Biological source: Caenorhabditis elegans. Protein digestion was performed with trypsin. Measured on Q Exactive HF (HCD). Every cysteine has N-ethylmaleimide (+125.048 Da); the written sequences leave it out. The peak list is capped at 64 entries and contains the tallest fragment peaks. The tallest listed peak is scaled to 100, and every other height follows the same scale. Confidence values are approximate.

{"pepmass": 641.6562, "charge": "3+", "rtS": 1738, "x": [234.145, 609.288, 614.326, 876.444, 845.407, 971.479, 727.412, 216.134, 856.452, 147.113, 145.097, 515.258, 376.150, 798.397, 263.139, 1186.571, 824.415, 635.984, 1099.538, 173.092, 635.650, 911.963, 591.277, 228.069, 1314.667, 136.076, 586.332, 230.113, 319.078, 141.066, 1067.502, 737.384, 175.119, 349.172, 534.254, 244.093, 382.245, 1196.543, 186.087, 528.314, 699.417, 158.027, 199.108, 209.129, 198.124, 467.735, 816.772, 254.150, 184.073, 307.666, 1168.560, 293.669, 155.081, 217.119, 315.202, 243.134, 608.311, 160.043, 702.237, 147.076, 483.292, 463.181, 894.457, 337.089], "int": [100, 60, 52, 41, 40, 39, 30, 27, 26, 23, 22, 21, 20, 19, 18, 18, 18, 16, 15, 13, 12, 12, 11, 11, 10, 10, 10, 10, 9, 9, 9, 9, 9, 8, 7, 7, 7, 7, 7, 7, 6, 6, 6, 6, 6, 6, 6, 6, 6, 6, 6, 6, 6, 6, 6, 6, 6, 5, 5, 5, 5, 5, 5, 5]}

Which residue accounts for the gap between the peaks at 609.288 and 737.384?
That is a gap of 128.096, so it matches lysine (K) (residue mass 128.095).

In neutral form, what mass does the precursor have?
With 1.00728 as the proton mass, (m/z − 1.00728) × 3 = 1921.947 Da.

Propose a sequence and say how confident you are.
TREQVLEDQSKPYDSK
Conf.: 99%
Other contenders: nothing close

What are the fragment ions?
234.145 y_2, 609.288 y_5, 614.326 b_5, 845.407 b_14++, 971.479 b_8, 727.412 b_6, 216.134 y_2-H2O, 856.452 b_7, 147.113 y_1, 515.258 b_4, 376.150 PYD internal, 1186.571 b_10, 824.415 y_7, 635.984 parent-NH3+++, 1099.538 b_9, 635.650 parent-H2O+++, 591.277 y_5-H2O, 1314.667 b_11, 136.076 immonium Y, 586.332 a_5, 1067.502 y_9, 737.384 y_6, 349.172 y_3, 534.254 y_9++, 244.093 DQ internal, 1196.543 y_10, 699.417 a_6, 467.735 y_8-H2O++, 307.666 b_5++, 1168.560 b_10-H2O, 217.119 y_2-NH3, 243.134 LE internal, 463.181 PYDS internal